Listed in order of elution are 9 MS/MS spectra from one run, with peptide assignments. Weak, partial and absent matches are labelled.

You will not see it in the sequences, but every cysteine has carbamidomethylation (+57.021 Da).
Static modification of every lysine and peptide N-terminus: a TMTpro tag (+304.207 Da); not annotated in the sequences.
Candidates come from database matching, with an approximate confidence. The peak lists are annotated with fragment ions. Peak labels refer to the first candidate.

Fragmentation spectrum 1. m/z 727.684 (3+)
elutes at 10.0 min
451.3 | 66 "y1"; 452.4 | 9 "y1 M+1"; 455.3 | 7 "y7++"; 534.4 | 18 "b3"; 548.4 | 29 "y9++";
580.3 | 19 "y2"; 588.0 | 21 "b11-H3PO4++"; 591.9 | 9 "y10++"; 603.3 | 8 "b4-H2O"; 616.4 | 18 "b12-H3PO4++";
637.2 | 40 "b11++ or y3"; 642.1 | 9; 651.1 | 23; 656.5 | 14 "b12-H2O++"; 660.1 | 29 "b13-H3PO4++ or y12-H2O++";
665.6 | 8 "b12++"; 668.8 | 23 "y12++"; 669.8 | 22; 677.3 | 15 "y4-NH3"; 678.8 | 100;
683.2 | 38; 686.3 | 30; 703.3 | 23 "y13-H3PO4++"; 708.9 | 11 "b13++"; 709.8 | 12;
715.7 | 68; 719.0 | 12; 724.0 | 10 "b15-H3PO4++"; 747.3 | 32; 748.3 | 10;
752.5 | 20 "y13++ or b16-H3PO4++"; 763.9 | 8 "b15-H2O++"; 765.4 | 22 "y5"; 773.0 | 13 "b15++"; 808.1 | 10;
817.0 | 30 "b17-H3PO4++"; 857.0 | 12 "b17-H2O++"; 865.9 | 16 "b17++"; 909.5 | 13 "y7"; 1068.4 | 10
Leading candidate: SAASGS[Phospho]PGSGEGSAGGEK - probable, 85% / SAAS[Phospho]GSPGSGEGSAGGEK - unlikely, 10%
Modifications: phosphorylation on S6
Calculated mass: 2180.0244 Da
Cleavages seen: 10 of 17
Peptide ends: one end was not made by the enzyme

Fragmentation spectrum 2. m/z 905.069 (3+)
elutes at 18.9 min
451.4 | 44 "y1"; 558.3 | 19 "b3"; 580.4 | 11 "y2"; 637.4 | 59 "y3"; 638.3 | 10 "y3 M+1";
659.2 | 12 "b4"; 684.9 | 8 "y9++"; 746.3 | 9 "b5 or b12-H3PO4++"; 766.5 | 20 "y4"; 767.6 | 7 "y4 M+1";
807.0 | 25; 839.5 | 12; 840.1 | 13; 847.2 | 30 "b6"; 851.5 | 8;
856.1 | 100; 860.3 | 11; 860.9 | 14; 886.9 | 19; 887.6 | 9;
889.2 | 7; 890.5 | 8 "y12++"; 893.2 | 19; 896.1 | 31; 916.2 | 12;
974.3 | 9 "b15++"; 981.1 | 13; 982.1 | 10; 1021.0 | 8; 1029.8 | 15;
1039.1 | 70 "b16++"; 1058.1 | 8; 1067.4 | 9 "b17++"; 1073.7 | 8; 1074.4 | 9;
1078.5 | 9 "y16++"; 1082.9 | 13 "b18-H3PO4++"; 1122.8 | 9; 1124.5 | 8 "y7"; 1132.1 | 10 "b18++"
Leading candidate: PGVTSTSDS[Phospho]EDEDDQEGEK - unlikely, 30% / PGVTSTS[Phospho]DSEDEDDQEGEK - unlikely, 25% / PGVTS[Phospho]TSDSEDEDDQEGEK - unlikely, 25% / PGVTST[Phospho]SDSEDEDDQEGEK - unlikely, 10%

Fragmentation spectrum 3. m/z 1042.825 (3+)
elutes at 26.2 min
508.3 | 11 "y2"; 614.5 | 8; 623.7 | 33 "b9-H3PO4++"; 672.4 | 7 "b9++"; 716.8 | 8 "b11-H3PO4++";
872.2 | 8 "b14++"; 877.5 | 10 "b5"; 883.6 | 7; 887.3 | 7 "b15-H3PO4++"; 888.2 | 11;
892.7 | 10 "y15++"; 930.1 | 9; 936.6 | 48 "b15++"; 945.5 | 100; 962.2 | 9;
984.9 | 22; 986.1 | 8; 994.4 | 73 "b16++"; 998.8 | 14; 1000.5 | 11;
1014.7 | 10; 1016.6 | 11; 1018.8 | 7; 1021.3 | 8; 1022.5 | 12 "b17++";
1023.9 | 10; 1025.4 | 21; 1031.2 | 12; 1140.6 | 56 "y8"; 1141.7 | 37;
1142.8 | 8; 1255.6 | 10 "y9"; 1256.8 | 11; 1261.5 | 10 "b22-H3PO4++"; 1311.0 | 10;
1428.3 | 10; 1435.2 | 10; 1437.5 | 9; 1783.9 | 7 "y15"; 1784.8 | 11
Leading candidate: LSSERPS[Phospho]SDGEGGVEN[Deamidated]GVTTCNGK - probable, 90%
Modifications: phosphorylation on S7 and deamidation on N16
Calculated mass: 3125.4469 Da
Cleavages seen: 7 of 23

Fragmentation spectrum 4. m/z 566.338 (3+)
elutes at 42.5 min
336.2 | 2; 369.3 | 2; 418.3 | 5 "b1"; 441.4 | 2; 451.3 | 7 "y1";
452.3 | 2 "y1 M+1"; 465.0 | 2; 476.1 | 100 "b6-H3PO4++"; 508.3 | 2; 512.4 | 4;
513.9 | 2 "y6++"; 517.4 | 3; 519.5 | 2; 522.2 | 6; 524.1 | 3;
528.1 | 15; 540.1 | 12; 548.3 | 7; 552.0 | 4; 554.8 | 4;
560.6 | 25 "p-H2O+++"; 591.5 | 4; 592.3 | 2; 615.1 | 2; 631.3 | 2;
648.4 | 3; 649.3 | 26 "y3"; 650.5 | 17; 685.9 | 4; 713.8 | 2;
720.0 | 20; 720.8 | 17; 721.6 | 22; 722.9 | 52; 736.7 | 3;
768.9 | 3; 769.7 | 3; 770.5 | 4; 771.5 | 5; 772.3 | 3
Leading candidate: LPRPLS[Phospho]PTK - probable, 90% / IPRPLS[Phospho]PTK - unlikely, 10%
Modifications: phosphorylation on S6
Calculated mass: 1695.9934 Da
Cleavages seen: 4 of 8
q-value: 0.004
Peptide ends: one end was not made by the enzyme

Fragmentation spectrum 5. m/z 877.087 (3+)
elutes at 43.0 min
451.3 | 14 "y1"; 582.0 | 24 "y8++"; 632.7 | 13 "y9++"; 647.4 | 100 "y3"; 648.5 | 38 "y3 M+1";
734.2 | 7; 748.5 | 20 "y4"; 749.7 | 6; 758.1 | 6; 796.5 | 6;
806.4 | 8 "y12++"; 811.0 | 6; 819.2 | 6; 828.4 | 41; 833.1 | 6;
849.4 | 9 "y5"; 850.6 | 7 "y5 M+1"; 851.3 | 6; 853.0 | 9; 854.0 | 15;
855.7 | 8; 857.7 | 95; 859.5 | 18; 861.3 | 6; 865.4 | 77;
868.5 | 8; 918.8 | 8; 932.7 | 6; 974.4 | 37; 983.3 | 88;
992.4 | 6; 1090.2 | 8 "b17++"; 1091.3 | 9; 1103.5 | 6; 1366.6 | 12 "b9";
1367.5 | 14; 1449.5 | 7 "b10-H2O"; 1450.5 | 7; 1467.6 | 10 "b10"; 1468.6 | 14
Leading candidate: SSDS[Phospho]EEAFETPESTTPVK - possible, 40% / SS[Phospho]DSEEAFETPESTTPVK - unlikely, 35% / S[Phospho]SDSEEAFETPESTTPVK - unlikely, 10%

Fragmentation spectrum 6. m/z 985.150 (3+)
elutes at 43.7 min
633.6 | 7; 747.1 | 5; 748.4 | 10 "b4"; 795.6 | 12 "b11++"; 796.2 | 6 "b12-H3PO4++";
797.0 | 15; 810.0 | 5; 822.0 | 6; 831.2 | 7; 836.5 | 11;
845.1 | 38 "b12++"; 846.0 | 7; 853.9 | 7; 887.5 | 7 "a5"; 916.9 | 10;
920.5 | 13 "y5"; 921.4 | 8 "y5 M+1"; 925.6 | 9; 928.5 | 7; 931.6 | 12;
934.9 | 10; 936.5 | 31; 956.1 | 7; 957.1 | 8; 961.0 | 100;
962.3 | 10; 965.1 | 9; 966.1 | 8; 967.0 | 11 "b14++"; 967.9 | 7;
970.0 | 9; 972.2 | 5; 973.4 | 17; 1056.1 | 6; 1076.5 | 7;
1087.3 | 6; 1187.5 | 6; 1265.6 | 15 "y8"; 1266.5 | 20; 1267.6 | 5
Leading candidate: RSSIS[Phospho]GTEEEEVPFTPDEQK - unlikely, 25% / RSSISGT[Phospho]EEEEVPFTPDEQK - unlikely, 15% / RS[Phospho]SISGTEEEEVPFTPDEQK - unlikely, 10% / RSS[Phospho]ISGTEEEEVPFTPDEQK - unlikely, 10%

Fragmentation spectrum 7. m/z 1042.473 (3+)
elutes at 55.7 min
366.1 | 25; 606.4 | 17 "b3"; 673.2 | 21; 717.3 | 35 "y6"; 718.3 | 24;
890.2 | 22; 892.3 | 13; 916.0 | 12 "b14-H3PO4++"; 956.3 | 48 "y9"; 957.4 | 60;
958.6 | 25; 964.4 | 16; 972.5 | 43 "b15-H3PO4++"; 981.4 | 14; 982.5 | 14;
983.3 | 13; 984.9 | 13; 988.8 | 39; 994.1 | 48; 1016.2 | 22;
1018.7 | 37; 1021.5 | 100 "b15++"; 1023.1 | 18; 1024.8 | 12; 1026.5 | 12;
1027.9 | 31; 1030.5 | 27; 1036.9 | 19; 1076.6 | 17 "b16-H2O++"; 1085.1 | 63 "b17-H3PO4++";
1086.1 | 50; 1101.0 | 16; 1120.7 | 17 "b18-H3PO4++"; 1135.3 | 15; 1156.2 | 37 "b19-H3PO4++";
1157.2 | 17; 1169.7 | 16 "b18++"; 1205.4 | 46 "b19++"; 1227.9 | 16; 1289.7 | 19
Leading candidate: SVDS[Phospho]FLQ[Deamidated]ADGHEEQLQPAAPESTHM[Oxidation] - unlikely, 30% / SVDS[Phospho]FLQADGHEEQ[Deamidated]LQPAAPESTHM[Oxidation] - unlikely, 15% / SVDS[Phospho]FLQADGHEEQLQPAAPESTHM[Oxidation] picked at isotope +1 - unlikely, 5%

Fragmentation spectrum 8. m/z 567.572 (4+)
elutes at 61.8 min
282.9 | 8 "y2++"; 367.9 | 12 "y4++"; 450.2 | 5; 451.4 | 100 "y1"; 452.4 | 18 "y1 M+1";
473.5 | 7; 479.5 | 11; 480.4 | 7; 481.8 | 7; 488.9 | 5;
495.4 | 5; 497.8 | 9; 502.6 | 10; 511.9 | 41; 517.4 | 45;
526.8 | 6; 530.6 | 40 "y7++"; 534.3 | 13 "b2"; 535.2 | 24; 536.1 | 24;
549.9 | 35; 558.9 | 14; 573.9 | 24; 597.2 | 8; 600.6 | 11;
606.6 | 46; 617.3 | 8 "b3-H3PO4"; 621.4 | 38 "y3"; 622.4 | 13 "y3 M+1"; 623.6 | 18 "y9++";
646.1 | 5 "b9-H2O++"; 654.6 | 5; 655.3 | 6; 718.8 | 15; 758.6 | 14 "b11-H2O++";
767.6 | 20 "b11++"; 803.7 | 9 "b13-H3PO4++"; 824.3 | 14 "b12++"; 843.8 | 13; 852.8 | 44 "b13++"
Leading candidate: TQT[Phospho]PPLGQTPQLGLK - probable, 85% / TQTPPLGQT[Phospho]PQLGLK - unlikely, 10%
Modifications: phosphorylation on T3
Calculated mass: 2266.2583 Da
Cleavages seen: 7 of 14
Peptide ends: one end was not made by the enzyme

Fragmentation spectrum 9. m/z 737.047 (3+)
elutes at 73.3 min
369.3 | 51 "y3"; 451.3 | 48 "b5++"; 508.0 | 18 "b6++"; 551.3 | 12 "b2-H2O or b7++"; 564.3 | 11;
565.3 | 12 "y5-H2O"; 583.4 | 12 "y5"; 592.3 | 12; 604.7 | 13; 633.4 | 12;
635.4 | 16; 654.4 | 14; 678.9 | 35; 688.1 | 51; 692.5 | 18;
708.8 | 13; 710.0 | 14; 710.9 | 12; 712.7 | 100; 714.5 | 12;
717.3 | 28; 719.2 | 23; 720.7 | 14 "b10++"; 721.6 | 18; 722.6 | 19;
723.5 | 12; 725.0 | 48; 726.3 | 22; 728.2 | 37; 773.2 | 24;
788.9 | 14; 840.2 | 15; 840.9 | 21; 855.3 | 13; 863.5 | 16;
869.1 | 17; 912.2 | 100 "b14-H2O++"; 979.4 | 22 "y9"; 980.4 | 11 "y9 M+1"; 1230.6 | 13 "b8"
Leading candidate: S[Phospho]PSMNISEPISVTLPPR - unlikely, 30% / SPS[Phospho]MNISEPISVTLPPR - unlikely, 20% / CEEERIS[Phospho]RGGSLK - unlikely, 10%

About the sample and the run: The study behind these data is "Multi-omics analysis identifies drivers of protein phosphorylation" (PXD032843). The biological material was derived from Mus musculus. The sample was digested using Lys-C. Fragmentation technique: CID. Fragment masses are of low resolution, good to about 0.5 m/z.